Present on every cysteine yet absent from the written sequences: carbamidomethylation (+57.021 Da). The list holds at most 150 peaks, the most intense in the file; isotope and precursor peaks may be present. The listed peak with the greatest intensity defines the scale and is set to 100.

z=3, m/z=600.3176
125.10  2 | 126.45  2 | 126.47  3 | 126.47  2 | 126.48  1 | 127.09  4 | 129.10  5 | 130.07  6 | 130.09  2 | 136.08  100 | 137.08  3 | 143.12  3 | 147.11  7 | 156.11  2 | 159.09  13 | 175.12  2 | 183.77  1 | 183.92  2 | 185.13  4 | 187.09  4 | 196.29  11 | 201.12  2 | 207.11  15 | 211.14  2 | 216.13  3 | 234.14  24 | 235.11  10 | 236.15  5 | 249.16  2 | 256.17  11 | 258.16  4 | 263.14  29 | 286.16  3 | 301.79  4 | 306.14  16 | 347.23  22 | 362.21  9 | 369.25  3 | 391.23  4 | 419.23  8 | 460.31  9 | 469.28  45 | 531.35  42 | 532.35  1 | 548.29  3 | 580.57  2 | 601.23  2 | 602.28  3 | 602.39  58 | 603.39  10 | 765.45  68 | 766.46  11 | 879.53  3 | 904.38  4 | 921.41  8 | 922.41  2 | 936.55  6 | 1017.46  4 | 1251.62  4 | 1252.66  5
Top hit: YVVWSNDGLYAALLSK, probability 99%
Chemical formula: C85H127N19O24
Theoretical neutral mass: 1797.9301 Da
Error: +0.5 ppm
Cleavages seen: 10 of 15
Measured neutral mass: 1797.931 Da
Fragment ions: 129.10: y1-18; 130.09: y1-17; 136.08: imm. Y; 137.08: imm. Y M+1; 147.11: y1; 159.09: imm. W; 185.13: internal AL; 201.12: internal LS; 207.11: internal YA-28; 216.13: y2-18; 234.14: y2; 235.11: internal YA; 256.17: internal AAL; 258.16: internal VW-28; 263.14: b2; 286.16: internal VW; 306.14: internal YAA; 347.23: y3; 362.21: b3; 369.25: internal AALL; 419.23: internal LYAA; 460.31: y4; 531.35: y5; 532.35: y5 M+1; 602.39: y6; 603.39: y6 M+1; 765.45: y7; 766.46: y7 M+1; 904.38: b8-17; 921.41: b8; 922.41: b8 M+1; 1017.46: b9-17

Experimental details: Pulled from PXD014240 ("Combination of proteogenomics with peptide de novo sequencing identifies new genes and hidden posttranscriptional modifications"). The sample comes from Sordaria macrospora. Sample conditions: strain: R19027 (wild type); genotype: wild type; genome: PRJNA391581; material: mycelium; time: 7 days; medium: BMM liquid medium; method: trypsin digestion, pH 8. enzyme=trypsin.